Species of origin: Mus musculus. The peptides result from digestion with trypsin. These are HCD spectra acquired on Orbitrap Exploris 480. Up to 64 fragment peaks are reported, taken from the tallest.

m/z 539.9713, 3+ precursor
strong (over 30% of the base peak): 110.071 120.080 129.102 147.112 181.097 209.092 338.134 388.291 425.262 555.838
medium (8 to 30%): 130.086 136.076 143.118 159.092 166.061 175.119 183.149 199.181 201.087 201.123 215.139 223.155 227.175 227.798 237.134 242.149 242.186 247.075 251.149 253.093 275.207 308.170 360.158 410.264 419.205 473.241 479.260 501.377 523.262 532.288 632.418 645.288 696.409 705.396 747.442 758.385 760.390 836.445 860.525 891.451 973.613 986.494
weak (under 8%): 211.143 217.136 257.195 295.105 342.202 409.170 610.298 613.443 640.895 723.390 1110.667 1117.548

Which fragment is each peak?
147.112 y1+ +K
275.207 y2+ +K
388.291 y3+ +L
501.377 y4+ +I
632.418 y5+ +M
747.442 y6+ +D
860.525 y7+ +L
973.613 y8+ +L
1110.667 y9+ +H
555.838 y9++
640.895 y11++ +AV
209.092 b2+ +(-17.03)-QP
338.134 b3+ +E
409.170 b4+ +A
758.385 b7+ +VHL
986.494 b9+ +LD
129.102 y1-H2O+
130.086 y1-NH3+
257.195 y2-H2O+
696.409 y12-H2O++
181.097 a2+
199.181 int. LL-CO
201.087 int. EA
223.155 int. HL-CO
227.175 int. LL
237.134 int. VH
242.186 int. LK
247.075 int. DM
251.149 int. HL
308.170 int. AVH
342.202 int. LLD
360.158 int. LDM
473.241 int. LLDM
479.260 int. HLLD
110.071 immonium H

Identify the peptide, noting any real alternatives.
  (-17.03)-QPEAVHLLDMILKK (confidence 0.99)